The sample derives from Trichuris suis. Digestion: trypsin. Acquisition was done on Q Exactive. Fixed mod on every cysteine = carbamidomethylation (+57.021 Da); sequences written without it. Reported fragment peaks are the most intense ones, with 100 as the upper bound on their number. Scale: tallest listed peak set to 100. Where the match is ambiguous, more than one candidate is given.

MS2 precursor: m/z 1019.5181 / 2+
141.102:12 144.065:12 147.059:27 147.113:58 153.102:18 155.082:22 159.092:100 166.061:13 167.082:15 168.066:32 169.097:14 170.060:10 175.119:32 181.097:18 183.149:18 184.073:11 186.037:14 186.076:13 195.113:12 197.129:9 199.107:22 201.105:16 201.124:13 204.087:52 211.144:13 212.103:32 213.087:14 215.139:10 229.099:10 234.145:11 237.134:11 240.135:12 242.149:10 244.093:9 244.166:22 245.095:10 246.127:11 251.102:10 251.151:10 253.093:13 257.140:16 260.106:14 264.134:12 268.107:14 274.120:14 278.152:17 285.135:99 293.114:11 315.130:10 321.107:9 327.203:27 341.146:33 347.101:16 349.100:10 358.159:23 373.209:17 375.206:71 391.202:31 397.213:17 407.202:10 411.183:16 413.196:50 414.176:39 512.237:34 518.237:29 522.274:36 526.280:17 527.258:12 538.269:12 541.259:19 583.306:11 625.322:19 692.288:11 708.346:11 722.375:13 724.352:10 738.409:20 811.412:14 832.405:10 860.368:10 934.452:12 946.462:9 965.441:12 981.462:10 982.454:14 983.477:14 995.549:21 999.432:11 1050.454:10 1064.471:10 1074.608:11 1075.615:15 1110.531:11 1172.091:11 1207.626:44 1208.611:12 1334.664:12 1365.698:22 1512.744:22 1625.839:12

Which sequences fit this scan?
  FHQLFGTPDGSILIDYSK (confidence 0.99)

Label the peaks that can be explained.
147.113 -> y1; 234.145 -> y2; 257.140 -> a2; 285.135 -> b2; 397.213 -> y3; 413.196 -> b3; 512.237 -> y4; 526.280 -> b4; 625.322 -> y5; 738.409 -> y6; 946.462 -> b17++; 995.549 -> y9; 1207.626 -> y11; 1365.698 -> y13; 1512.744 -> y14; 1625.839 -> y15

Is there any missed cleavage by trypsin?
It has none.

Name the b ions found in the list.
b2, b3, b4 and b17.

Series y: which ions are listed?
y1, y2, y3, y4, y5, y6, y9, y11, y13, y14 and y15.

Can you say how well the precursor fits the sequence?
Since the calculated m/z is 1019.5176, the error works out to +0.4 ppm.